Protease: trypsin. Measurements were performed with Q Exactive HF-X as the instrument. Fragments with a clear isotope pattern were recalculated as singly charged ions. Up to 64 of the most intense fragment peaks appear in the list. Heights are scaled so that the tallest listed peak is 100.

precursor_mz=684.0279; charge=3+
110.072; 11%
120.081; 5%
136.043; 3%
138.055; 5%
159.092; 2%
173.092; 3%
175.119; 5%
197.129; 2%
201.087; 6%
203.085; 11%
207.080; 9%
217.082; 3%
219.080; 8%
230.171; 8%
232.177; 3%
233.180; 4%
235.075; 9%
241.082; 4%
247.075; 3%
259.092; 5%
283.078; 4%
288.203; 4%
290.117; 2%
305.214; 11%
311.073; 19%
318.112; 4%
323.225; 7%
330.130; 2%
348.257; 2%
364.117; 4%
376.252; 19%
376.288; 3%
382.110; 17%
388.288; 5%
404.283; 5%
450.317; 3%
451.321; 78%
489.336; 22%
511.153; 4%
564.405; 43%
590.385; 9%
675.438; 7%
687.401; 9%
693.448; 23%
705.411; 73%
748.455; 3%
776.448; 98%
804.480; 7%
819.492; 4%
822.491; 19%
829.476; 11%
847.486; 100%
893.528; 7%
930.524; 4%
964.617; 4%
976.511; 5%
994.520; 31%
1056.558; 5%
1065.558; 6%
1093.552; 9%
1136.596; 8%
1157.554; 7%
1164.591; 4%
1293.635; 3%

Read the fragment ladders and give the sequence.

Taking the precursor at m/z 684.0279 with its charge of 3+, we get a neutral mass of 2049.062 Da.

The y ions, taken from the C-terminus, build up from water plus a proton (19.018):
y1 451.321: +432.303 = K(+304.21)
y2 564.405: +113.084 = L/I
y3 693.448: +129.043 = E
y4 822.491: +129.043 = E
y5 893.528: +71.037 = A
y6 1056.558: +163.030 = M(+31.99)
The gap from the last y ion to the whole peptide (MH+) is 993.51, which corresponds to unidentified residues

b ladder, read from the N-terminal end, beginning with a proton (1.007):
b1 376.252: +375.245 = A with the terminal +304.21
b2 489.336: +113.084 = L/I
b3 590.385: +101.049 = T
b4 705.411: +115.026 = D
b5 776.448: +71.037 = A
b6 847.486: +71.038 = A
b7 994.520: +147.034 = M(+15.99)
b8 1157.554: +163.034 = M(+31.99)

Assigned peptide (+304.21)-AITDAAM(+15.99)M(+31.99)AEELK(+304.21), theoretical mass 2049.062 Da. Caveat: nothing in these steps tells L from I.

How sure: very likely
Marked peaks:
mz,ion
173.092,internal-AE-28
201.087,internal-AE
207.080,internal-M(+31.99)A-28
217.082,internal-TD
219.080,internal-AM(+15.99)
235.075,internal-M(+31.99)A
241.082,internal-EE-18
259.092,internal-EE
283.078,internal-M(+15.99)M(+31.99)-28
290.117,internal-AAM(+15.99)
305.214,cleaved tag
311.073,internal-M(+15.99)M(+31.99)
330.130,internal-AEE
348.257,a1
364.117,internal-M(+31.99)AE
376.252,b1
382.110,internal-AM(+15.99)M(+31.99)
451.321,y1
489.336,b2
511.153,internal-M(+15.99)M(+31.99)AE
564.405,y2
590.385,b3
675.438,y3-18
687.401,b4-18
693.448,y3
705.411,b4
748.455,a5
776.448,b5
804.480,y4-18
819.492,a6
822.491,y4
829.476,b6-18
847.486,b6
893.528,y5
930.524,b7-64
976.511,b7-18
994.520,b7
1056.558,y6
1093.552,b8-64
1157.554,b8
1164.591,b9-64
1293.635,b10-64